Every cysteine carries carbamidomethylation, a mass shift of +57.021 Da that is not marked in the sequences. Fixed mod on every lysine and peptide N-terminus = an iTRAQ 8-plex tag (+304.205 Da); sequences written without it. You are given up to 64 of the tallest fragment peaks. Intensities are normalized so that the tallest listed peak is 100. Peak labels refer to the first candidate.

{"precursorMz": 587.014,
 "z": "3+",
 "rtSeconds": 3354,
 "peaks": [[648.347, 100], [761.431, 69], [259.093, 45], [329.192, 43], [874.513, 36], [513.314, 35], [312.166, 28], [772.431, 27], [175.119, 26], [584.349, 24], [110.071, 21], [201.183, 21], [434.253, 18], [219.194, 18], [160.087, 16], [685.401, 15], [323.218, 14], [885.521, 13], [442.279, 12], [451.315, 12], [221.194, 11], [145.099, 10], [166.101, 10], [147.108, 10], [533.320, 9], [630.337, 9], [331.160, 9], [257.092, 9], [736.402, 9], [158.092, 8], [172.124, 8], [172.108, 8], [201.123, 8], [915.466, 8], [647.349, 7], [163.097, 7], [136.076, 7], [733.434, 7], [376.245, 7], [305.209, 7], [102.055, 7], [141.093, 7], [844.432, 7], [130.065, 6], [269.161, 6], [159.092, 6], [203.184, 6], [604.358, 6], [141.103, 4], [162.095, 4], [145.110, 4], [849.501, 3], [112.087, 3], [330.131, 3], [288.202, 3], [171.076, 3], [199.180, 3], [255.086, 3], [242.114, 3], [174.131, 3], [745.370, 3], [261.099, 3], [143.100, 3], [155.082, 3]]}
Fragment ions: {"y1 +R": 175.119, "y3 +PG": 329.192, "y4 +I": 442.279, "y5 +A": 513.314, "y6 +A": 584.349, "y7 +T": 685.401, "y8 +S": 772.431, "y9 +I": 885.521, "b1 +E": 434.253, "b2 +V": 533.320, "b3 +D": 648.347, "b4 +I": 761.431, "b5 +I": 874.513, "y1-NH3": 158.092, "y3-NH3": 312.166, "b3-H2O": 630.337, "a4": 733.434, "internal PG": 155.082, "internal IS": 201.123, "internal STAA": 331.160, "imm E": 102.055, "imm R-NH3": 112.087}
Ranking:
1. EVDIIISTAAIPGR, 0.99
Chemical formula: C71[13C]7H135N20[15N]O24
Explained intensity: 59%
Bond coverage: 12 of 13
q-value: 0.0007
From protein: proton-translocating NAD(P)(+) transhydrogenase (PCOR1329_LOCUS42004, A0ABN9TVK8)
Residues: 223-236
Neutral mass: 1758.020 Da
Residues whose order the peaks leave open: P12-G13

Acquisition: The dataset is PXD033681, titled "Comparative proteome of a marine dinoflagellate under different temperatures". The sample was taken from Prorocentrum donghaiense. Conditions of this sample: material: cells; medium: K medium in filtered seawater (30 psu); itraq mix: 19, 22, 25 and 28 °C, two biological replicates each. Proteins were digested with trypsin. Instrument: Q Exactive, HCD.